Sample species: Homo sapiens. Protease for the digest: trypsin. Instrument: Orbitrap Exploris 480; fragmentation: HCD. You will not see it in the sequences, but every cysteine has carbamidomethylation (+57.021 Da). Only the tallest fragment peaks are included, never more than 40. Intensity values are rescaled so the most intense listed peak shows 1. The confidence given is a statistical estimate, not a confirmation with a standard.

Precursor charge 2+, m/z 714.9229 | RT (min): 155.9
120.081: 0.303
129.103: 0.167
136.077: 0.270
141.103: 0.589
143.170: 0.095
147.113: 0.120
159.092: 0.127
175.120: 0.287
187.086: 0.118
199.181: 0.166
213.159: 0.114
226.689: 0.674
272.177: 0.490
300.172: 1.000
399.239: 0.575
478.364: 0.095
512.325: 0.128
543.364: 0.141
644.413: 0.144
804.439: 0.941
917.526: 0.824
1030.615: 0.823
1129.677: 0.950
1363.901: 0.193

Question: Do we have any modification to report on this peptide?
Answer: None.

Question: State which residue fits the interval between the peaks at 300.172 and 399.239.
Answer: The residue matching the gap of 99.067 is valine (V), residue mass 99.068.

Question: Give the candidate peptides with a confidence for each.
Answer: IWVLICTALLAR [near certain]

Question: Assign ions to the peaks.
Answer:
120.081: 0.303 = unassigned
129.103: 0.167 = unassigned
136.077: 0.270 = unassigned
141.103: 0.589 = unassigned
143.170: 0.095 = unassigned
147.113: 0.120 = unassigned
159.092: 0.127 = Imm-W
175.120: 0.287 = y1
187.086: 0.118 = unassigned
199.181: 0.166 = unassigned
213.159: 0.114 = VL internal
226.689: 0.674 = unassigned
272.177: 0.490 = a2
300.172: 1.000 = b2
399.239: 0.575 = b3
478.364: 0.095 = unassigned
512.325: 0.128 = b4
543.364: 0.141 = y5
644.413: 0.144 = y6
804.439: 0.941 = y7
917.526: 0.824 = y8
1030.615: 0.823 = y9
1129.677: 0.950 = y10
1363.901: 0.193 = unassigned

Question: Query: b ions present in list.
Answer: b2, b3 and b4.

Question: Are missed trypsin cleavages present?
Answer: The peptide contains none.

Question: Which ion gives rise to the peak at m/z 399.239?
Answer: Peak at m/z 399.239, assigned b3: the first 3 residues (IWV), charge 1+.